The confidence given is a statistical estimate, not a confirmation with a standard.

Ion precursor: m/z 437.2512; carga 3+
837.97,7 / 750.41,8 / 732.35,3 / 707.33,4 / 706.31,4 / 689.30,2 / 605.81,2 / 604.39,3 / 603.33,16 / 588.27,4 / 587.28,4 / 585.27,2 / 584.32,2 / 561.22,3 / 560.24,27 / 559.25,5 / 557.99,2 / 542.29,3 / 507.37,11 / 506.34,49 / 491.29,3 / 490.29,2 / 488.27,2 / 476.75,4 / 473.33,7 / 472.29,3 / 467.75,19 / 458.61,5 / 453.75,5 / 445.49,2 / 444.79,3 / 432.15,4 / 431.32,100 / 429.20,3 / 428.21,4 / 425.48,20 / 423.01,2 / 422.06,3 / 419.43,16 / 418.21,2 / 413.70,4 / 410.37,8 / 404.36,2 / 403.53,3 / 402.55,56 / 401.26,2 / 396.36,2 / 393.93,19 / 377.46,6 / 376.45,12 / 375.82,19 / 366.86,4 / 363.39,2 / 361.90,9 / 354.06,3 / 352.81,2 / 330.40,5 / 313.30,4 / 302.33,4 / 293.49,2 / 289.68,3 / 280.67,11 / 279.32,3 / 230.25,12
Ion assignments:
376.45  y1 +K[TMT6plex]
402.55  y5++
506.34  b2 +[TMT6plex]-FE
706.31  b4 +EA
393.93  y5-H2O++
467.75  b6++ or y6++
431.32  p-H2O+++
507.37  b2 iso1
Likeliest peptide: [TMT6plex]-FEEAVEK[TMT6plex]
P(correct): 40%
Close rivals: [TMT6plex]-M[Oxidation]ISEIDK[TMT6plex] [20%]; something unlisted [40%]
The fragments do not clearly separate these candidates.

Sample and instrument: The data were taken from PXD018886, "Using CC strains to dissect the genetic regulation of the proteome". Derived from Mus musculus. Sample details: material: liver; strain: Collaborative Cross inbred strains (mixed); mixed: 10 Collaborative Cross mice of both sexes plus pooled reference channel. Cleavage enzyme: trypsin. The mass spectrometer used was Orbitrap Fusion Lumos, with CID as the fragmentation method. Fragment tolerance: 0.5 m/z.